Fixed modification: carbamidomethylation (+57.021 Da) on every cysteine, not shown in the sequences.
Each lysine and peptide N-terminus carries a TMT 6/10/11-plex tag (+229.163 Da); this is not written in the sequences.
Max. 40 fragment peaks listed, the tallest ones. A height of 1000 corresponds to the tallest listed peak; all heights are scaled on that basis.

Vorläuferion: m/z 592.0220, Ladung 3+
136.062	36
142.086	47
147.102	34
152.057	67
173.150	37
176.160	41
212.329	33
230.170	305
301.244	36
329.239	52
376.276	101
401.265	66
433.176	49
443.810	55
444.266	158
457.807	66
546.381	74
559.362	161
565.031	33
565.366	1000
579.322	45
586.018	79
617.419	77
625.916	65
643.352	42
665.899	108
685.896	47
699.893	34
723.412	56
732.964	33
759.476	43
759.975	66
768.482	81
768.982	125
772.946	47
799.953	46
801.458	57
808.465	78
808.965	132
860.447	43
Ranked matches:
* VDKLY[Phospho]AGLK - very high, 99%
Mods: phosphorylation on Y5 | Molecular formula: C71[13C]12H140N14[15N]3O22P | Error: +1.8 ppm | Explained intensity: 40% | Neutral mass: 1773.044 Da | Order not fixed by the main ion series: none
Assigned peaks: 230.170 cleaved tag | 301.244 a1 | 329.239 b1 | 376.276 y1 | 401.265 b3++ | 444.266 b2 | 457.807 b4++ | 546.381 y3 | 559.362 precursor-H3PO4+++ | 579.322 b5++ | 586.018 precursor-H2O+++ | 617.419 y4 | 643.352 b7++ | 665.899 y7++ | 699.893 b8++ | 723.412 y8++ | 860.447 y5

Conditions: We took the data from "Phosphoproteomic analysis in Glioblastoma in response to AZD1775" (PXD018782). The biological material was derived from Homo sapiens. Sample conditions: strain: patient-derived xenograft line GBM22; material: glioblastoma xenograft tumour tissue; health: glioblastoma; method: TMT10plex labelling. The digest was prepared with trypsin. Fragmented using HCD.